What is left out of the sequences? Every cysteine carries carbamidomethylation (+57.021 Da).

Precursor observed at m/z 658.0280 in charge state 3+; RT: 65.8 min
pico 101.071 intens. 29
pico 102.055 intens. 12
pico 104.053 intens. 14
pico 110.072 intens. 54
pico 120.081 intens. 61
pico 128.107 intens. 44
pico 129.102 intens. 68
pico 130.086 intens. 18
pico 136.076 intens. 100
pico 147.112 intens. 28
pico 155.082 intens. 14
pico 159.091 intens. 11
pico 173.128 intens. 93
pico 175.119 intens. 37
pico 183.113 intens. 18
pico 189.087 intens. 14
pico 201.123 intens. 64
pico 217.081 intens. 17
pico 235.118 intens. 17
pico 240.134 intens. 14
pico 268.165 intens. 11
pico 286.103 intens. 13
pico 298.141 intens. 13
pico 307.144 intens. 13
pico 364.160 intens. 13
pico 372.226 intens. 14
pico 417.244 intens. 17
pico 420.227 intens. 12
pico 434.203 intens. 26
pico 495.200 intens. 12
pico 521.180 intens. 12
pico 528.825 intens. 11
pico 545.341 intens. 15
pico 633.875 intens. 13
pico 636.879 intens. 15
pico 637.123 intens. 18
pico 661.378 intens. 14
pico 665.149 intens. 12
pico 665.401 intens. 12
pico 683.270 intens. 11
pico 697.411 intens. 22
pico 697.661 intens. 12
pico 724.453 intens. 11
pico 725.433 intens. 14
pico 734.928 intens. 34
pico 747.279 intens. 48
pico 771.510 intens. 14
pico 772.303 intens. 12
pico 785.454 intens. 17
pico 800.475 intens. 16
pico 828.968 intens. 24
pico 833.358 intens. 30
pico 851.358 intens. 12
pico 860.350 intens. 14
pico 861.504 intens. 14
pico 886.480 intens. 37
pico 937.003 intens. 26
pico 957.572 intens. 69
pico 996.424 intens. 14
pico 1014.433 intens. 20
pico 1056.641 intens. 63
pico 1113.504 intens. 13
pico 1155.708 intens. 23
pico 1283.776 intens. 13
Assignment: VTDSTGQQVVGELLKLER
Estimated probability: 0.99
Alternative assignments: -
Calculated mass: 1971.0637 Da
Explained intensity: 42%
Protein match: WD repeat-containing protein 35 (WDR35, Q9P2L0)
Residues: 576-593
Organism: Homo sapiens
Observed mass: 1971.062 Da
Order not fixed by the main ion series: G6-Q7, G11-E12, L16-E17
Labelled peaks:
imm Q 101.071
imm E 102.055
a2 173.128
y1 175.119
b2-H2O 183.113
b2 201.123
b3-H2O 298.141
y3 417.244
y9²⁺ 528.825
y4 545.341
y11-NH3²⁺ 633.875
y12-H2O²⁺ 697.411
y13²⁺ 734.928
y6 771.510
y14²⁺ 785.454
y15²⁺ 828.968
y16²⁺ 886.480
y17²⁺ 937.003
y8 957.572
y9 1056.641
y10 1155.708
y11 1283.776

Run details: Organism(s): Homo sapiens. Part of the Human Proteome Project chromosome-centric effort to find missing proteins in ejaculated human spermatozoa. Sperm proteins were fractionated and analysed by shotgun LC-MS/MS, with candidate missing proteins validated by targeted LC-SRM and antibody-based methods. Recorded for this sample: material: ejaculated spermatozoa. Protein digestion was performed with trypsin. Ion dissociation was performed by HCD.